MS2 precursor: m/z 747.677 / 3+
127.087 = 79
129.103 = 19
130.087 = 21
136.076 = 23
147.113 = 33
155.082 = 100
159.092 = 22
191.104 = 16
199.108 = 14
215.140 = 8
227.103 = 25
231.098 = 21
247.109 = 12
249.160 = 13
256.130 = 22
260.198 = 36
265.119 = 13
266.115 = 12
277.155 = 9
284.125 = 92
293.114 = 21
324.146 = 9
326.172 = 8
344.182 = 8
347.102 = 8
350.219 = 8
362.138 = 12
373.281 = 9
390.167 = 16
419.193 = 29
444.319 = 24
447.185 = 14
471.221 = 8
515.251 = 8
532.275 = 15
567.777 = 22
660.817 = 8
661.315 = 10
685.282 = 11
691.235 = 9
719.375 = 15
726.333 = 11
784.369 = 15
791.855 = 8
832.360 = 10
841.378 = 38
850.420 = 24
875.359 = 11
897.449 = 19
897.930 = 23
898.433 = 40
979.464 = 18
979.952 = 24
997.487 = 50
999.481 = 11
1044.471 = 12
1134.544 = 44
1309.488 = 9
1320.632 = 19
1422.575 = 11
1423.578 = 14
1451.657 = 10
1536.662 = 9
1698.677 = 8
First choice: GPEYLTQ[Deamidated]MWHFMC[Carbamidomethyl]DALIK [98%]
Chemical formula: C102H149N23O28S3
Monoisotopic mass: 2240.0105 Da
Explained intensity: 81%
Cleavages seen: 15 of 17
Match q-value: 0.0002
Protein's organism: Homo sapiens
Precursor neutral mass: 2240.009 Da
Order not fixed by the main ion series: G1-P2, C13-D14
Explained peaks: a2 (127.087) | y1-H2O (129.103) | y1-NH3 (130.087) | immonium Y (136.076) | y1 (147.113) | b2 (155.082) | immonium W (159.092) | int(PE-CO) (199.108) | int(LT) (215.140) | int(PE) (227.103) | int(TQ[Deamidated]) (231.098) | int(YL-CO) (249.160) | a3 (256.130) | y2 (260.198) | int(EY-CO) (265.119) | b3-H2O (266.115) | int(YL) (277.155) | b3 (284.125) | int(EY) (293.114) | int(WH) (324.146) | int(LTQ[Deamidated]-H2O) (326.172) | int(LTQ[Deamidated]) (344.182) | int(C[Carbamidomethyl]DA) (347.102) | int(TQ[Deamidated]M) (362.138) | y3 (373.281) | int(PEY) (390.167) | a4 (419.193) | y4 (444.319) | b4 (447.185) | y9^2 (567.777) | y10^2 (660.817) | b6 (661.315) | y6 (719.375) | y11^2 (726.333) | y13^2 (841.378) | y7 (850.420) | y14^2 (897.930) | y14^2 iso1 (898.433) | y15^2 (979.464) | y8 (997.487) | y9 (1134.544) | y10 (1320.632) | y11 (1451.657)

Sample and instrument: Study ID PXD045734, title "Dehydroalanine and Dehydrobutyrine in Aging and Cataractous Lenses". Taxon: Homo sapiens. Lens regions homogenized and split into water-soluble, urea-soluble and urea-insoluble fractions; reduced, alkylated, trypsin-digested, STAGE-tip cleaned; nanoLC C18 90-min gradient, Q Exactive Plus, data-dependent HCD MS/MS. Conditions of this sample: material: lens fiber cells; extract: urea-insoluble fraction; lens region: inner nucleus. Digest: trypsin. Peptide fragmentation: HCD.